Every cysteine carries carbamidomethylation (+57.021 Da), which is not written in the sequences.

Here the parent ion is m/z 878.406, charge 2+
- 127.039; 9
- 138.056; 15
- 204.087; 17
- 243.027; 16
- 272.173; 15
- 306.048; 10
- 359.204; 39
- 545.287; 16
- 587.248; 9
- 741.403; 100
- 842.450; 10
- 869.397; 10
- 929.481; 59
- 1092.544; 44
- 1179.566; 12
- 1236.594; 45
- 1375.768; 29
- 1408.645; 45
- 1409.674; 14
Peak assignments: y2 (272.173), y3 (359.204), y4 (545.287), y6 (741.403), y7 (842.450), y8 (929.481), y9 (1092.544), y10 (1179.566), y11 (1236.594), y13 (1408.645), precursor-H2O 2+ (869.397)
Candidate: ISM(ox)GDGSYSTPVWSPR
Confidence: 0.99
Elemental formula: C76H114N20O26S | Calculated mass: 1754.7934 Da | Explained intensity: 77% | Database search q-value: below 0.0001 | Protein's organism: Brucella abortus | Measured neutral mass: 1754.797 Da

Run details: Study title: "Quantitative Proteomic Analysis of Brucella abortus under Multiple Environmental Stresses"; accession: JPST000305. The analysed material came from Brucella abortus. Conditions of this sample: strain: 104-M; material: cells. Digestion protease: trypsin. Measurements were performed with Q Exactive as the instrument.